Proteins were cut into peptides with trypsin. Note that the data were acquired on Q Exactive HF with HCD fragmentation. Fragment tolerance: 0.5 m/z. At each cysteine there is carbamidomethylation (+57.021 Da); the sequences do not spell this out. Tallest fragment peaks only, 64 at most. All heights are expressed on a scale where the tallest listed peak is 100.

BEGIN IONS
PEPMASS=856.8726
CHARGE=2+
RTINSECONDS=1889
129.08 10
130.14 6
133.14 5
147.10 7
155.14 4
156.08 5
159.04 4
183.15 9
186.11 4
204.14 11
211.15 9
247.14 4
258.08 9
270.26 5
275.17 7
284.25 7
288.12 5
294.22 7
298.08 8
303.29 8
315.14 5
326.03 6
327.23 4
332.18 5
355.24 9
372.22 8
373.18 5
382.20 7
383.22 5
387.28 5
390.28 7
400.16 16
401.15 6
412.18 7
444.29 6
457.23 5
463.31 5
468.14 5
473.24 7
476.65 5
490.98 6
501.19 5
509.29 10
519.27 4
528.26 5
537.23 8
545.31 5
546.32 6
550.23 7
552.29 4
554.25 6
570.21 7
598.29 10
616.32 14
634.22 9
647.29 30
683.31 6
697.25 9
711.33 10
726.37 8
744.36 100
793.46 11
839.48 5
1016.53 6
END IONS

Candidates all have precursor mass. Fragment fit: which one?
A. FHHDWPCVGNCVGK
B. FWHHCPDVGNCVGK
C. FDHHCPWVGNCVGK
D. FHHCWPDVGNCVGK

C, FDHHCPWVGNCVGK. Match counts for b and y ions: 7 for A, 7 for B, 10 for C and 7 for D.

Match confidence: 99%
Assigned peaks: 147.10 is y1, 204.14 is y2, 303.29 is y3, 463.31 is y4, 634.22 is y6, 1016.53 is y9, 400.16 is b3, 537.23 is b4, 697.25 is b5, 129.08 is y1-H2O, 186.11 is y2-H2O, 616.32 is y6-H2O, 382.20 is b3-H2O, 519.27 is b4-H2O, 372.22 is a3, 159.04 is immonium W